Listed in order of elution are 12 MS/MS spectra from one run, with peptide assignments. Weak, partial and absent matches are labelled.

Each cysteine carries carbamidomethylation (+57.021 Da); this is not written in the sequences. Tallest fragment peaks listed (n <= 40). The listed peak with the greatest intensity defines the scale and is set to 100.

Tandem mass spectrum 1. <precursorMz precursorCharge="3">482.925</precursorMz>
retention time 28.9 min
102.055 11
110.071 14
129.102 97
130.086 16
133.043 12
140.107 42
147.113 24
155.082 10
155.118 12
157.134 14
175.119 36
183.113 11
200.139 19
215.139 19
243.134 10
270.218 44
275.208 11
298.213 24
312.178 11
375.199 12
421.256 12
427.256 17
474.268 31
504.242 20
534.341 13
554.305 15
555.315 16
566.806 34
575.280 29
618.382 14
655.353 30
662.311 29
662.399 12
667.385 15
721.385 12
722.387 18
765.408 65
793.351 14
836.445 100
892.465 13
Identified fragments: 147.113 is y1 +K | 275.208 is y2 +K | 618.382 is y5 +TEL | 892.465 is y7 +CN | 575.280 is y9 2+ +EQ | 298.213 is b2 +K(prop)L | 427.256 is b3 +E | 555.315 is b4 +Q | 129.102 is y1-H2O | 130.086 is y1-NH3 | 157.134 is a1 | 270.218 is a2 | 102.055 is immonium E | 133.043 is immonium C(cam)
Proposed sequence: K(prop)LEQCNTELKK
Chance of being right: 85%
Modified residues: propionylation on K1 | Organism: Homo sapiens

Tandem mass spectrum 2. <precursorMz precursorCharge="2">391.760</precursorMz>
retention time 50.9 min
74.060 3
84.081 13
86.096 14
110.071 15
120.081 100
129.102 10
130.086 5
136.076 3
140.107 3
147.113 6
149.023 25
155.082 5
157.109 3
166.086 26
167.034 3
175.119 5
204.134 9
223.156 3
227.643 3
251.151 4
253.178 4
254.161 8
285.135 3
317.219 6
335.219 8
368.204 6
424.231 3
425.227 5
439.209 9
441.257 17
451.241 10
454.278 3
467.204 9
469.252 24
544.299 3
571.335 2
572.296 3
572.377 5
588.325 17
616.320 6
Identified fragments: 147.113 is y1 +K | 204.134 is y2 +G | 317.219 is y3 +I | 572.377 is y6 +VVG | 335.219 is y7 2+ +P | 129.102 is y1-H2O | 130.086 is y1-NH3 | 84.081 is immonium K-NH3 | 86.096 is immonium L/I
Proposed sequence: LPVVGIGK
Chance of being right: 90%
Modified residues: none

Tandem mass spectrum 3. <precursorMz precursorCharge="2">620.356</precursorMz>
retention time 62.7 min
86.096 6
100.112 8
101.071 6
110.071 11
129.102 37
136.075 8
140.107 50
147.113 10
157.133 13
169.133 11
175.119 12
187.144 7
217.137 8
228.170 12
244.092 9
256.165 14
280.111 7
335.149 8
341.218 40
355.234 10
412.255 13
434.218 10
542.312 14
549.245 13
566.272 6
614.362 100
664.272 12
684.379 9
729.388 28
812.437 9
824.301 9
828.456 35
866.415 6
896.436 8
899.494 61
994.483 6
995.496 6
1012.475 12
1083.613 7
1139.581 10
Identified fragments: 175.119 is y1 +R | 614.362 is y5 | 729.388 is y6 +D | 828.456 is y7 +V | 899.494 is y8 +A | 1083.613 is y9 +K(prop) | 542.312 is y9 2+ | 341.218 is b3 +GVK(prop) | 412.255 is b4 +A | 256.165 is b5 2+ +V | 129.102 is a2 | 355.234 is int(VK(prop)A)
Proposed sequence: GVK(prop)AVDPK(prop)TGR
Chance of being right: 90%
Modified residues: propionylation on K3 and propionylation on K8 | Organism: Homo sapiens

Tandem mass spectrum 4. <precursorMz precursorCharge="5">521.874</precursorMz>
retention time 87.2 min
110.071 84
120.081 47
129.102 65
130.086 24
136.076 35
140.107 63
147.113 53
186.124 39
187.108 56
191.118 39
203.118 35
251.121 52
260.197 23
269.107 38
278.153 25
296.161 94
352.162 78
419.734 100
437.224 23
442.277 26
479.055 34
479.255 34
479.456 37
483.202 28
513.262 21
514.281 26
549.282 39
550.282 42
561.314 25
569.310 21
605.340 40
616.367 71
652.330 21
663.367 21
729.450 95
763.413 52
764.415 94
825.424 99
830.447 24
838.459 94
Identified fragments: 147.113 is y1 +K | 278.153 is y2 +M | 514.281 is y4 +HV | 838.459 is y7 +PNL | 419.734 is y7 2+ | 479.055 is y20 5+ | 352.162 is b3 +DVH | 483.202 is b4 +M | 129.102 is y1-H2O | 130.086 is y1-NH3 | 187.108 is a2 | 550.282 is int(HMPK(prop)) | 561.314 is int(PNLHV) | 110.071 is immonium H | 479.255 is y20 5+ isotope | 479.456 is y20 5+ 2nd isotope
Proposed sequence: DVHMPK(prop)HPELADKNVPNLHVMK
Chance of being right: 25%
Also possible: DVHMPKHPELADK(prop)NVPNLHVMK (10%)
The site of the modification is ambiguous.

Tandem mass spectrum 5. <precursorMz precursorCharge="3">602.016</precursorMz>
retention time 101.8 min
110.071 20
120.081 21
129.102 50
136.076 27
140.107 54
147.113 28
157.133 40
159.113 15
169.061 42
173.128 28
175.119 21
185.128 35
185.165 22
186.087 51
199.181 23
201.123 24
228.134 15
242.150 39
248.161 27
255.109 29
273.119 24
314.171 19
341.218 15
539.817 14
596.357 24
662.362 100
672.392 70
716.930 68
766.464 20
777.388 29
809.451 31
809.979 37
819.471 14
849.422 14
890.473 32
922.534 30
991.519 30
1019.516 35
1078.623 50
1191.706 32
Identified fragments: 147.113 is y1 +K | 248.161 is y2 +T | 672.392 is y6 | 809.451 is y7 +H | 922.534 is y8 +L | 1078.623 is y10 +GV | 539.817 is y10 2+ | 1191.706 is y11 +L | 596.357 is y11 2+ | 716.930 is y13 2+ +GK(prop) | 766.464 is y14 2+ +V | 809.979 is y15 2+ +S | 186.087 is b2 +GQ | 273.119 is b3 +S | 129.102 is y1-H2O | 169.061 is b2-NH3 | 255.109 is b3-H2O | 242.150 is int(GK(prop)) | 341.218 is int(VGK(prop)) | 110.071 is immonium H
Proposed sequence: GQSVGK(prop)LGVLHPDVITK
Chance of being right: 90%
Modified residues: propionylation on K6 | Organism: Homo sapiens

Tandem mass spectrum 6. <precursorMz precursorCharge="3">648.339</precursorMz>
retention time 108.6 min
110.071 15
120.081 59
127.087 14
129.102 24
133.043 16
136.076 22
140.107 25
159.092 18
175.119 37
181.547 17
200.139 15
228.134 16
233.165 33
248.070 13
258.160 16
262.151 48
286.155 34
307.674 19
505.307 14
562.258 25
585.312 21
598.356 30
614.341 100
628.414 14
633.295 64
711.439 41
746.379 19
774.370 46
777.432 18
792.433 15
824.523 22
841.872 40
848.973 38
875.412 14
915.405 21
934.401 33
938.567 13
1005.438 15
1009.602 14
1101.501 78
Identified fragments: 175.119 is y1 +R | 614.341 is y5 | 307.674 is y5 2+ | 774.370 is y6 +C | 934.401 is y7 +C | 1005.438 is y8 +A | 598.356 is b5 | 711.439 is b6 +L | 824.523 is b7 +L | 938.567 is b8 +N | 1009.602 is b9 +A | 505.307 is b9 2+ | 133.043 is immonium C(cam) | 159.092 is immonium W
Proposed sequence: KGDK(prop)ILLNACCPGWVR
Chance of being right: 80%
Also possible: K(prop)GDKILLNACCPGWVR (10%)
The site of the modification is ambiguous.
Organism: Homo sapiens

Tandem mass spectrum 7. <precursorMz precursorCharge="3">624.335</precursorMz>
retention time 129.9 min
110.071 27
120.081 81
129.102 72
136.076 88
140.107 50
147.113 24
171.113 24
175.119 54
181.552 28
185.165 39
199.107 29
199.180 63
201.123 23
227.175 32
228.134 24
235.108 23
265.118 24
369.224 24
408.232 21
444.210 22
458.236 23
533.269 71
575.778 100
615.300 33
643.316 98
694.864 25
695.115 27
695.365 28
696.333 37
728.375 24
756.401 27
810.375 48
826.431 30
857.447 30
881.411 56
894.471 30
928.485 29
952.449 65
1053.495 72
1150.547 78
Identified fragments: 175.119 is y1 +R | 458.236 is y4 +GPE | 643.316 is y6 +GQ | 756.401 is y7 +L | 857.447 is y8 +T | 928.485 is y9 +A | 444.210 is b4 | 826.431 is b8-H2O
Proposed sequence: DSGK(prop)VTTVVATLGQGPER
Chance of being right: 40%

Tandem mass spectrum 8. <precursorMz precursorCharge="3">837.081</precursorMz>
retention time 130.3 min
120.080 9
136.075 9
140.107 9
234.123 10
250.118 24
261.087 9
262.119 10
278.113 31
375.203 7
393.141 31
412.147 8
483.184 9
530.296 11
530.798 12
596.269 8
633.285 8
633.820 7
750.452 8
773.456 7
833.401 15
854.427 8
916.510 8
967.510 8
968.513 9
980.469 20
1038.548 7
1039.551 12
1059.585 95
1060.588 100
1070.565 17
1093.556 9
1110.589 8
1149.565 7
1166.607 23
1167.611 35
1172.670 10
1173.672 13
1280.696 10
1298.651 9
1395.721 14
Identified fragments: 633.285 is y6 | 833.401 is y8 +TV | 980.469 is y9 +F | 1093.556 is y10 +L | 633.820 is b11-H2O 2+ | 120.080 is immonium F
Proposed sequence: LFK(prop)MHSPQTSAMLFTVDNEAGK selected as M+1
Chance of being right: 40%

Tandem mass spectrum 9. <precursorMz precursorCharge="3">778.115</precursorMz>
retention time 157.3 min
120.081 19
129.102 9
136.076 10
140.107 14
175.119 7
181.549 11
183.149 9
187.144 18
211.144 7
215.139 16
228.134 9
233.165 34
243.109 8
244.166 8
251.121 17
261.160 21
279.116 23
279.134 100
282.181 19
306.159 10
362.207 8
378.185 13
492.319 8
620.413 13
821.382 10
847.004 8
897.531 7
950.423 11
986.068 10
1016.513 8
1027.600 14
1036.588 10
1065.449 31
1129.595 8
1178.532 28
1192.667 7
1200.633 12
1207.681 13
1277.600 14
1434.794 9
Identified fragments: 279.134 is y2 +PY | 986.068 is y16 2+ | 1036.588 is y17 2+ +T | 261.160 is b2 +IF | 362.207 is b3 +T | 1192.667 is b10 | 1434.794 is b12 +LE | 233.165 is a2 | 492.319 is int(PK(prop)PI) | 120.081 is immonium F | 136.076 is immonium Y
Proposed sequence: IFTPLLHQIELEKPK(prop)PIPY
Chance of being right: 30%
Also possible: IFTPLLHQIELEK(prop)PKPIPY (5%)
The site of the modification is ambiguous.

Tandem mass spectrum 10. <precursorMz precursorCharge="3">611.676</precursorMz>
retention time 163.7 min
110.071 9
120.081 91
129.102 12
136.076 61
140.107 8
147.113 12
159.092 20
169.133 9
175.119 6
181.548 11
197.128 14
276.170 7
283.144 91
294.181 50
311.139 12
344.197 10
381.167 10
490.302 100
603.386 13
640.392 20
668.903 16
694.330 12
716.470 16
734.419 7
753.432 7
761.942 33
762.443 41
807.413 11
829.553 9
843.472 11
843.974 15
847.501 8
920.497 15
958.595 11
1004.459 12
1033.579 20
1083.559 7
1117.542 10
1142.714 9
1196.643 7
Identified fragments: 147.113 is y1 +K | 294.181 is y2 +F | 197.128 is y3 2+ +V | 490.302 is y4 +P | 603.386 is y5 +I | 716.470 is y6 +L | 829.553 is y7 +I | 958.595 is y8 +E | 1142.714 is y9 +K(prop) | 640.392 is y10 2+ +H | 668.903 is y11 2+ +G | 761.942 is y12 2+ +W | 843.472 is y13 2+ +Y | 311.139 is b2 +FY | 1004.459 is b7 | 1117.542 is b8 +I | 129.102 is y1-H2O | 276.170 is y2-H2O | 753.432 is y12-NH3 2+ | 283.144 is a2 | 344.197 is int(PVF) | 381.167 is int(WGH) | 110.071 is immonium H | 120.081 is immonium F | 136.076 is immonium Y | 159.092 is immonium W | 762.443 is y12 2+ isotope | 843.974 is y13 2+ isotope
Proposed sequence: FYWGHK(prop)EILIPVFK
Chance of being right: 90%
Modified residues: propionylation on K6 | Organism: Homo sapiens

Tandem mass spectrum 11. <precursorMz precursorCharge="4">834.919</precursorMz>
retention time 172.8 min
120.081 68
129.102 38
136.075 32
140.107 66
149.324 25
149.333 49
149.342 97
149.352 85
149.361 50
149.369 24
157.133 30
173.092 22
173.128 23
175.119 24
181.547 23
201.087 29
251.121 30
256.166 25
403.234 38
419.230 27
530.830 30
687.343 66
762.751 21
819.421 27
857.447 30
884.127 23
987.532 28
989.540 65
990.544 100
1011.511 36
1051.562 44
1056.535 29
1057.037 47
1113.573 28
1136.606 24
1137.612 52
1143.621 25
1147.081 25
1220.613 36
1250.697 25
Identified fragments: 1011.511 is y18 2+ | 1147.081 is y20 2+ +SK(prop) | 1220.613 is y21 2+ +F | 884.127 is y23 3+ +PL | 201.087 is b2 +AE | 129.102 is y1-H2O | 173.092 is a2 | 120.081 is immonium F
Proposed sequence: AESLN(deam)GNPLFSK(prop)ALADLVHSHIQSNELCSK
Chance of being right: 35%
Also possible: AESLNGN(deam)PLFSK(prop)ALADLVHSHIQSNELCSK (5%)

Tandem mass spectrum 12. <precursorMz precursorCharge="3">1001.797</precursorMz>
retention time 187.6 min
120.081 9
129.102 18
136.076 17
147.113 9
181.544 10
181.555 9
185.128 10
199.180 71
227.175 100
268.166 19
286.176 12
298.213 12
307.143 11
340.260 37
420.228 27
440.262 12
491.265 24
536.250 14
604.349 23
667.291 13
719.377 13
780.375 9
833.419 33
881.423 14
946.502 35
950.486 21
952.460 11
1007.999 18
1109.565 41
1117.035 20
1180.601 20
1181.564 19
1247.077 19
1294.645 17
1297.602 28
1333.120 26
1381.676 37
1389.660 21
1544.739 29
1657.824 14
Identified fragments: 147.113 is y1 +K | 307.143 is y2 +C | 536.250 is y4 +TQ | 667.291 is y5 +M | 780.375 is y6 +L | 881.423 is y7 +T | 952.460 is y8 +A | 129.102 is y1-H2O | 1294.645 is b13-NH3 | 120.081 is immonium F | 136.076 is immonium Y
Proposed sequence: MNTLLAN(deam)GEVPGLFEGDEYATLMTQCK
Chance of being right: 60%
Also possible: MN(deam)TLLANGEVPGLFEGDEYATLMTQCK (15%)
The site of the modification is ambiguous.

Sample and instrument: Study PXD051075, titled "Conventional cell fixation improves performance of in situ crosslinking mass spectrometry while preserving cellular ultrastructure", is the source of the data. Species in the dataset: Escherichia coli and Homo sapiens. Conditions of this sample: strain: A549; material: cells; treatment: no fixation; dose: 1 mM labeling reagent; time: 30 min labeling; medium: Ham's F-12K with 10% FBS. The proteins were cleaved with trypsin. Acquisition details: instrument Orbitrap Eclipse, fragmentation HCD.